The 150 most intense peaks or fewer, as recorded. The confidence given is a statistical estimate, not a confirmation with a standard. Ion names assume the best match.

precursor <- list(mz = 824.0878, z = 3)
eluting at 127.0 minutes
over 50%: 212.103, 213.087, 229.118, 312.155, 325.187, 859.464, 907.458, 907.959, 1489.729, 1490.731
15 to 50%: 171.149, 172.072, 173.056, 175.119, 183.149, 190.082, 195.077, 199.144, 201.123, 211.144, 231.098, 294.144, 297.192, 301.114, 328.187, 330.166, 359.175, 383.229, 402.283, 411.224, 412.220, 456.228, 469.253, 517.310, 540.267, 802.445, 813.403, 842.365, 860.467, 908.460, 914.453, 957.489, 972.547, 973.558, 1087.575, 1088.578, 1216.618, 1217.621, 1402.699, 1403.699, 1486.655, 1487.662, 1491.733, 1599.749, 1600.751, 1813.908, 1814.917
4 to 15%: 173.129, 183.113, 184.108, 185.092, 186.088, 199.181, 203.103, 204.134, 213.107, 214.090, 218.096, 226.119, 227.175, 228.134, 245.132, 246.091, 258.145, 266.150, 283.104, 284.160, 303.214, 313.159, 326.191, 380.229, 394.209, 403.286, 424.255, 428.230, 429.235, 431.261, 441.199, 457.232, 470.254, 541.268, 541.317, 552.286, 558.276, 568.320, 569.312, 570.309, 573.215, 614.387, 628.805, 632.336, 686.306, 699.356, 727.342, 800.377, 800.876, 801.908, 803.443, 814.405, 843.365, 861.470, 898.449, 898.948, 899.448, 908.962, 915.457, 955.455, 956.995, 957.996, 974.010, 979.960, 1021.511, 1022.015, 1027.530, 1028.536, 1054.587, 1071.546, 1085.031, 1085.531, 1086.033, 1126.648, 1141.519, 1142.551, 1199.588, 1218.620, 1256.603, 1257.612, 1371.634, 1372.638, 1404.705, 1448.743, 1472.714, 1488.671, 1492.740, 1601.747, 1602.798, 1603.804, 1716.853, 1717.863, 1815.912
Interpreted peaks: 175.119 = y1 | 303.214 = y2 | 402.283 = y3 | 517.310 = y4 | 632.336 = y5 | 802.445 = y7 | 859.464 = y8 | 972.547 = y9 | 1087.575 = y10 | 1216.618 = y11 | 1402.699 = y12 | 1489.729 = y13 | 801.908 = y14++ | 1716.853 = y15 | 1813.908 = y16 | 907.458 = y16++ | 956.995 = y17++ | 1021.511 = y18++ | 231.098 = b2 | 330.166 = b3 | 429.235 = b4 | 558.276 = b5 | 1199.588 = y11-NH3 | 1472.714 = y13-NH3 | 898.449 = y16-H2O++ | 898.948 = y16-NH3++ | 213.087 = b2-H2O | 312.155 = b3-H2O | 411.224 = b4-H2O | 540.267 = b5-H2O | 203.103 = a2 | 171.149 = int. VV-CO | 173.129 = int. TV-CO | 183.113 = int. TV-H2O | 184.108 = int. PN-CO | 199.144 = int. VV | 201.123 = int. TV | 212.103 = int. PN | 228.134 = int. NI | 229.118 = int. VE | 325.187 = int. PNI | 328.187 = int. VVE | 412.220 = int. PNIS | 424.255 = int. VPNI | 727.342 = int. PNISWE | 213.107 = int. PN isotope | 214.090 = b2-H2O isotope | 313.159 = b3-H2O isotope | 326.191 = int. PNI isotope | 403.286 = y3 isotope | 541.268 = b5-H2O isotope | 803.443 = y7 isotope | 860.467 = y8 isotope | 861.470 = y8 2nd isotope | 899.448 = y16-NH3++ isotope | 907.959 = y16++ isotope | 908.460 = y16++ 2nd isotope | 908.962 = y16++ 3rd isotope | 957.489 = y17++ isotope | 957.996 = y17++ 2nd isotope | 973.558 = y9 isotope | 1022.015 = y18++ isotope | 1088.578 = y10 isotope | 1217.621 = y11 isotope | 1218.620 = y11 2nd isotope | 1403.699 = y12 isotope | 1404.705 = y12 2nd isotope | 1490.731 = y13 isotope | 1491.733 = y13 2nd isotope | 1492.740 = y13 3rd isotope | 1717.863 = y15 isotope | 1814.917 = y16 isotope | 1815.912 = y16 2nd isotope
Best candidate: ETVVEVPNISWEDIGGLDDVKR - 99%
Mods: none | Monoisotopic mass: 2469.2387 Da | Precursor error: +1.1 ppm | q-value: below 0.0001 | Source protein: Transitional endoplasmic reticulum ATPase (vcp, A0A8C4HW56) | Species: Dicentrarchus labrax | Stretches of unproven order: E1-T2, G16-L17

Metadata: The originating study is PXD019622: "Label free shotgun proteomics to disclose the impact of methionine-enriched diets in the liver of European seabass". Sample origin: Dicentrarchus labrax. Sample details: material: liver; time: 85 days of feeding. The peptides come from proteins digested with trypsin. Spectra were acquired on Q Exactive.